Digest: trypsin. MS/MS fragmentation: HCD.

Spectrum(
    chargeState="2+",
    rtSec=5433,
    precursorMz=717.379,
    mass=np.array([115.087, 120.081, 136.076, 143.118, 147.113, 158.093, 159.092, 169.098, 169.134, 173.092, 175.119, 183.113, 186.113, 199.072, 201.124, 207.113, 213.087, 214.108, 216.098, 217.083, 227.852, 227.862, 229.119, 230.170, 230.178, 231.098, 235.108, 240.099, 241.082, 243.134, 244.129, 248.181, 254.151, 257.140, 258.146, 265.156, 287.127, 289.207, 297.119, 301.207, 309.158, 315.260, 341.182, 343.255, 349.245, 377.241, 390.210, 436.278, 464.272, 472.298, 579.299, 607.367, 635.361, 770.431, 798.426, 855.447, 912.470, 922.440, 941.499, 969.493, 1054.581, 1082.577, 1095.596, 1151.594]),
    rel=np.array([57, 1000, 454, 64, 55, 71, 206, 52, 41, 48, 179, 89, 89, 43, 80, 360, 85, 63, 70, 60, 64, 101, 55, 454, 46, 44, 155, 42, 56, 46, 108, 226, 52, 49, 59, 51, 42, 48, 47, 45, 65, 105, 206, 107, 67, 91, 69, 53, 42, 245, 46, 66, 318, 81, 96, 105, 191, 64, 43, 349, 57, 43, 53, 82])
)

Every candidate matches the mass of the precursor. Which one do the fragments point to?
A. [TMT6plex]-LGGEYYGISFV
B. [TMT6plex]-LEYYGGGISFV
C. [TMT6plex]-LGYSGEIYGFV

B, which is [TMT6plex]-LEYYGGGISFV. Series b and y, matched ions: 5 for A, 9 for B and 2 for C.

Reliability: almost certain
Matched peaks: [(120.08, "imm(F)"), (136.08, "imm(Y)"), (183.11, "internal IS-H2O"), (201.12, "internal IS"), (207.11, "internal SF-CO"), (230.17, "cleaved tag"), (235.11, "internal SF"), (258.15, "internal GIS"), (265.16, "y2"), (315.26, "a1"), (343.26, "b1"), (472.30, "b2"), (607.37, "a3"), (635.36, "b3"), (770.43, "a4"), (798.43, "b4"), (855.45, "b5"), (912.47, "b6"), (941.50, "a7"), (969.49, "b7"), (1054.58, "a8"), (1082.58, "b8"), (1151.59, "b9-H2O")]